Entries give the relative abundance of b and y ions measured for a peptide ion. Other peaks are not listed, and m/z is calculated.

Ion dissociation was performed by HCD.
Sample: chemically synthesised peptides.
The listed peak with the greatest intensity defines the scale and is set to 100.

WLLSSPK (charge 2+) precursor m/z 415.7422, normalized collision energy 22
1) 147.113[1] "y1"
2) 244.166[8] "y2"
3) 300.171[27] "b2"
4) 331.198[4] "y3"
5) 413.255[2] "b3"
6) 418.230[16] "y4"
7) 531.314[100] "y5"
8) 644.398[40] "y6"

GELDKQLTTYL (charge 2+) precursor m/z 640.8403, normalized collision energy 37
1) 132.102[38] "y1"
2) 187.071[65] "b2"
3) 295.165[100] "y2"
4) 300.155[17] "b3"
5) 336.172[1] "b6(2+)"
6) 392.714[1] "b7(2+)"
7) 396.213[4] "y3"
8) 415.182[18] "b4"
9) 443.237[4] "b8(2+)"
10) 497.261[2] "y4"
11) 543.277[24] "b5"
12) 610.345[1] "y5"
13) 671.336[52] "b6"
14) 784.420[30] "b7"
15) 866.498[2] "y7"
16) 885.468[9] "b8"
17) 981.525[2] "y8"
18) 986.515[11] "b9"
19) 1149.579[1] "b10"

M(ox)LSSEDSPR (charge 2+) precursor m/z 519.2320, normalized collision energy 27
1) 261.127[38] "b2"
2) 272.172[13] "y2"
3) 348.159[10] "b3"
4) 359.204[16] "y3"
5) 389.172[5] "y7(2+)"
6) 474.231[14] "y4"
7) 603.273[8] "y5"
8) 690.305[25] "y6"
9) 777.337[100] "y7"
10) 890.421[9] "y8"

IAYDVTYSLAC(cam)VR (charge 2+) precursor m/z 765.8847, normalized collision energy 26
1) 175.119[7] "y1"
2) 185.128[32] "b2"
3) 274.187[5] "y2"
4) 348.192[9] "b3"
5) 434.218[18] "y3"
6) 463.219[32] "b4"
7) 505.255[32] "y4"
8) 534.779[1] "y9(2+)"
9) 562.287[14] "b5"
10) 592.292[1] "y10(2+)"
11) 618.339[20] "y5"
12) 663.335[7] "b6"
13) 673.824[9] "y11(2+)"
14) 705.371[56] "y6"
15) 826.398[3] "b7"
16) 868.435[53] "y7"
17) 913.430[2] "b8"
18) 969.482[100] "y8"
19) 1068.551[23] "y9"
20) 1183.578[27] "y10"
21) 1346.641[18] "y11"
22) 1417.678[6] "y12"

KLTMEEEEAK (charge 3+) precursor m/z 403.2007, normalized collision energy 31
1) 147.113[60] "y1"
2) 218.150[100] "y2"
3) 242.186[55] "b2"
4) 343.234[65] "b3"
5) 347.193[34] "y3"
6) 474.274[49] "b4"
7) 476.235[68] "y4"
8) 603.317[20] "b5"
9) 605.278[69] "y5"
10) 732.360[8] "b6"
11) 734.320[32] "y6"

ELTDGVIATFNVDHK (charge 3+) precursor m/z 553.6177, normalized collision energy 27
1) 147.113[11] "y1"
2) 243.134[17] "b2"
3) 284.172[14] "y2"
4) 380.193[4] "y6(2+)"
5) 399.199[8] "y3"
6) 430.717[10] "y7(2+)"
7) 466.235[27] "y8(2+)"
8) 522.777[57] "y9(2+)"
9) 572.311[11] "y10(2+)"
10) 600.822[72] "y11(2+)"
11) 612.310[14] "y5"
12) 658.336[56] "y12(2+)"
13) 708.859[100] "y13(2+)"
14) 759.378[20] "y6"
15) 860.426[27] "y7"
16) 931.463[45] "y8"
17) 1044.547[27] "y9"

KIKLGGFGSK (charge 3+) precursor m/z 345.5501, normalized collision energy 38
1) 147.113[67] "y1"
2) 219.621[4] "y4(2+)"
3) 234.145[58] "y2"
4) 242.186[29] "b2"
5) 291.166[100] "y3"
6) 299.208[8] "b6(2+)"
7) 438.235[25] "y4"
8) 495.256[17] "y5"
9) 552.278[46] "y6"
10) 665.362[38] "y7"
11) 793.457[4] "y8"

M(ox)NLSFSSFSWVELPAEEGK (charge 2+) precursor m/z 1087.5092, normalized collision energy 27
1) 147.113[3] "y1"
2) 204.134[4] "y2"
3) 262.086[29] "b2"
4) 333.177[7] "y3"
5) 375.170[34] "b3"
6) 462.202[11] "b4"
7) 609.270[3] "b5"
8) 630.309[100] "y6"
9) 696.302[3] "b6"
10) 743.393[24] "y7"
11) 872.436[27] "y8"
12) 930.403[3] "b8"
13) 971.504[21] "y9"
14) 1017.435[3] "b9"
15) 1157.584[13] "y10"
16) 1244.616[24] "y11"
17) 1302.582[3] "b11"
18) 1391.684[9] "y12"
19) 1431.625[3] "b12"
20) 1478.716[12] "y13"
21) 1544.709[6] "b13"
22) 1565.748[17] "y14"
23) 1712.817[11] "y15"
24) 1799.849[16] "y16"
25) 1912.933[3] "y17"

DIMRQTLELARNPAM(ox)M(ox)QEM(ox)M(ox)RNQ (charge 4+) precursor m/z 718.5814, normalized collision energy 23
1) 147.076[86] "y1"
2) 494.250[14] "b8(2+)"
3) 564.256[14] "y4"
4) 586.311[43] "b10(2+)"
5) 635.311[14] "b16(3+)"
6) 664.361[14] "b11(2+)"
7) 711.291[57] "y5"
8) 721.011[43] "b18(3+)"
9) 721.383[86] "b12(2+)"
10) 745.366[14] "b6"
11) 805.428[86] "b14(2+)"
12) 840.334[43] "y6"
13) 878.945[100] "b15(2+)"
14) 881.736[14] "y21(3+)"
15) 886.371[29] "y14(2+)"
16) 909.083[29] "b22(3+)"
17) 942.913[14] "y15(2+)"
18) 952.463[29] "b16(2+)"
19) 1007.434[29] "y16(2+)"